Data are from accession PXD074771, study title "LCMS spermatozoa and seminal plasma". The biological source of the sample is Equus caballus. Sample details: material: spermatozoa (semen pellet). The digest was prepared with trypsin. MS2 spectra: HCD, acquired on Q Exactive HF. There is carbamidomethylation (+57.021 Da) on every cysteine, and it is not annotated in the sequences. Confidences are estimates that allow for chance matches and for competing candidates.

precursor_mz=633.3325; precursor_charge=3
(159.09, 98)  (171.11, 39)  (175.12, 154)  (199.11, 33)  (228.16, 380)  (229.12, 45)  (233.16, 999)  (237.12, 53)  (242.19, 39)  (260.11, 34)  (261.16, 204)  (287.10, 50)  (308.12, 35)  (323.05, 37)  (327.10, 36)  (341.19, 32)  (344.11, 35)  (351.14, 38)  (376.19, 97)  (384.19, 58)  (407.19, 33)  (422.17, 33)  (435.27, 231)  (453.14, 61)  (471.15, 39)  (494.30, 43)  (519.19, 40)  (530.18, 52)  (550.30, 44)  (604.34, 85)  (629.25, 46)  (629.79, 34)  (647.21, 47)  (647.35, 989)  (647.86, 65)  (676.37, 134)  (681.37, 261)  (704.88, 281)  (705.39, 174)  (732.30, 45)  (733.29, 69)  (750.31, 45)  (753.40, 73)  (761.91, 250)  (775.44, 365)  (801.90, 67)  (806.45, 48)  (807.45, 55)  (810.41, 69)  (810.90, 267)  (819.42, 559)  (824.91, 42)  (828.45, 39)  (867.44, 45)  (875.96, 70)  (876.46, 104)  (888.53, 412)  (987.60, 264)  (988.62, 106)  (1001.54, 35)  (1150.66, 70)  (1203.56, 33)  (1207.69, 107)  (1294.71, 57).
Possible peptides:
  FLDNGGSGYVLKPDFLR, 0.99
Modifications: none
Formula: C88H132N22O25
Calculated monoisotopic mass: 1896.9734 Da
Order not fixed by the main ion series: F15-L16
Peak labels: 233.16 [a2] | 647.35 [y5] | 819.42 [y15++] | 888.53 [y7] | 775.44 [y6] | 704.88 [y13++] | 810.90 [y15-NH3++] | 987.60 [y8] | 761.91 [y14++] | 435.27 [y3] | 261.16 [b2] | 175.12 [y1] | 676.37 [y12++] | 1207.69 [y10] | 876.46 [y16++ 13C] | 376.19 [b3] | 604.34 [y10++] | 753.40 [y14-NH3++] | 1150.66 [y9] | 875.96 [y16++] | 810.41 [y15-H2O++] | 647.86 [y11++] | 1294.71 [y11] | 287.10 [int. DNG] | 867.44 [y16-NH3++] | 229.12 [int. LD] | 550.30 [y4] | 494.30 [y8++] | 242.19 [int. LK] | 308.12 [int. SGY] | 407.19 [int. SGYV]